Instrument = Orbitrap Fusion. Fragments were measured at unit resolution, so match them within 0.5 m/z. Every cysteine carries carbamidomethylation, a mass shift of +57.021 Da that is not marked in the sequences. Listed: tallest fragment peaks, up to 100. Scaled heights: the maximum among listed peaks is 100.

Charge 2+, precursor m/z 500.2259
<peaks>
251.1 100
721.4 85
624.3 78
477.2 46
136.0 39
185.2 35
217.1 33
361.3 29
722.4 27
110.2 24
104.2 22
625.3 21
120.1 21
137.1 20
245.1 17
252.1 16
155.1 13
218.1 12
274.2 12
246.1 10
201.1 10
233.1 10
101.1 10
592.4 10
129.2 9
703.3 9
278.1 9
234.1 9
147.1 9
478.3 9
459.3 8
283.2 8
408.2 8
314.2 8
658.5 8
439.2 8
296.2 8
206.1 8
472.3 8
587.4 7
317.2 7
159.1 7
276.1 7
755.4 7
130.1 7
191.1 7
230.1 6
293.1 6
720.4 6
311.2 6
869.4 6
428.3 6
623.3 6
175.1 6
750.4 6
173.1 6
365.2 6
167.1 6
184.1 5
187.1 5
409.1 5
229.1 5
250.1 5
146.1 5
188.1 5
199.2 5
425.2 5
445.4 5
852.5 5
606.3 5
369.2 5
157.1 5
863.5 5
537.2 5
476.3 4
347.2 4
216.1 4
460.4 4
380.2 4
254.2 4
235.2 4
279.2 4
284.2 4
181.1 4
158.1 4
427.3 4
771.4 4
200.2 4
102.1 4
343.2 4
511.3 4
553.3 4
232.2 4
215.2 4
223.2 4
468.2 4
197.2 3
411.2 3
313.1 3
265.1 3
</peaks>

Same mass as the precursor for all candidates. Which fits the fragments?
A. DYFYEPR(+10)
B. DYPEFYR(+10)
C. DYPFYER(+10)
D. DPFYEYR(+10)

C, which is DYPFYER(+10).

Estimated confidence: 0.99
Marked peaks: a2 251.1; y5 721.4; y4 624.3; y3 477.2; immonium Y 136.0; y1 185.2; y5 2+ 361.3; y5 iso1 722.4; y4 iso1 625.3; immonium F 120.1; y5-H2O 703.3; y3 iso1 478.3; y3-H2O 459.3; y2 314.2; y2-H2O 296.2; y4-H2O 606.3